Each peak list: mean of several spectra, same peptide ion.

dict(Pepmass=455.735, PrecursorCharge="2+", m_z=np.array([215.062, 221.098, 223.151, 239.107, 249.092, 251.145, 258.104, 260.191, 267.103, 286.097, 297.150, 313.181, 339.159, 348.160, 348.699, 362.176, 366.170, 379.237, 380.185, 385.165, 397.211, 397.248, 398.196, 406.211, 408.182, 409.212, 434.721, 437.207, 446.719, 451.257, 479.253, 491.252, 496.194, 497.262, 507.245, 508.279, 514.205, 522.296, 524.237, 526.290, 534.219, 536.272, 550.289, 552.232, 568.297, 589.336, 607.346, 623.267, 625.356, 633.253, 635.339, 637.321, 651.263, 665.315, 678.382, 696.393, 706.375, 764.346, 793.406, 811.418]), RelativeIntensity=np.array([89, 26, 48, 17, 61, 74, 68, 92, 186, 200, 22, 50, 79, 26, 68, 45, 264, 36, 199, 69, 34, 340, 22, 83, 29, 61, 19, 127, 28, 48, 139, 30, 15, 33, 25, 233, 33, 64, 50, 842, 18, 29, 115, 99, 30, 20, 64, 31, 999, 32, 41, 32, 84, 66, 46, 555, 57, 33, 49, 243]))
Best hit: [Acetyl]-GDAVEHLK - high
Molecular formula: C39H63N11O14 | Theoretical neutral mass: 909.4556 Da | Intensity explained: 85% | Order not shown by the fragments: none
Marked peaks: 215.06 b2+, 223.15 int. HL-CO, 239.11 int. EH-CO, 249.09 int. EH-H2O, 251.15 int. HL, 258.10 a3+, 260.19 y2+, 267.10 int. EH, 286.10 b3+, 313.18 y5++, 348.16 int. VEH-H2O, 348.70 y6++, 362.18 int. EHL-H2O, 366.17 int. VEH, 379.24 y3-H2O+, 380.19 int. EHL, 385.17 b4+, 397.21 y7-H2O++, 397.25 y3+, 406.21 y7++, 437.21 int. AVEH, 446.72 precursor-H2O++, 479.25 int. VEHL, 496.19 b5-H2O+, 508.28 y4-H2O+, 514.21 b5+, 526.29 y4+, 607.35 y5-H2O+, 623.27 a6+, 625.36 y5+, 633.25 b6-H2O+, 651.26 b6+, 678.38 y6-H2O+, 696.39 y6+, 764.35 b7+, 793.41 y7-H2O+, 811.42 y7+

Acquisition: Organism of origin: Zea mays. Method used for fragmentation: CID.